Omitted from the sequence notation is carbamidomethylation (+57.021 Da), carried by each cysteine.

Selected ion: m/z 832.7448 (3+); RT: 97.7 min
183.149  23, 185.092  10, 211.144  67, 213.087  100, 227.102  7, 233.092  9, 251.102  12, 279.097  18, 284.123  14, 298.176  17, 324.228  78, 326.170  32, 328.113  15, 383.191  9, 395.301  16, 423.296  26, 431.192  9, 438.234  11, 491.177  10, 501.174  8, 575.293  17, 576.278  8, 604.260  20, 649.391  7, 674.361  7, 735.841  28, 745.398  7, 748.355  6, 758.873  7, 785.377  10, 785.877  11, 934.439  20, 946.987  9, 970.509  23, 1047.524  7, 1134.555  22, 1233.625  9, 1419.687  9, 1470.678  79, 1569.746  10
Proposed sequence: YDPDIPLIVPECNPQAVHGYAK (confidence 90%)
Modified residues: only the fixed ones
Elemental formula: C113H170N28O34S
Precursor error: -1.2 ppm
Share of listed intensity explained: 54%
Backbone bonds with an ion: 10 of 21
Observed mass: 2495.213 Da
Order taken from the database: Y1-D2, P3-D4, P6-I8, P10-N13, P14-Q15, G19-K22
Peak annotations:
183.149  23 [?], 185.092  10 [?], 211.144  67 [?], 213.087  100 [?], 227.102  7 [?], 233.092  9 [?], 251.102  12 [a2], 279.097  18 [b2], 284.123  14 [?], 298.176  17 [?], 324.228  78 [IPL internal], 326.170  32 [PDI internal], 328.113  15 [DPD internal], 383.191  9 [?], 395.301  16 [?], 423.296  26 [PLIV internal], 431.192  9 [?], 438.234  11 [y4], 491.177  10 [b4], 501.174  8 [PECN internal], 575.293  17 [y5], 576.278  8 [?], 604.260  20 [b5], 649.391  7 [PDIPLI internal], 674.361  7 [y6], 735.841  28 [y13(2+)], 745.398  7 [y7], 748.355  6 [?], 758.873  7 [?], 785.377  10 [y14(2+)], 785.877  11 [y14(2+) 13C], 934.439  20 [?], 946.987  9 [y17(2+)], 970.509  23 [y9], 1047.524  7 [?], 1134.555  22 [?], 1233.625  9 [?], 1419.687  9 [?], 1470.678  79 [y13], 1569.746  10 [y14]

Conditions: The study covers Alteromonas macleodii and Ruegeria pomeroyi DSS-3. Experimental condition: strain: DSS-3; material: cells; medium: acetate. The digest was prepared with trypsin. The measurements were made on Orbitrap Fusion.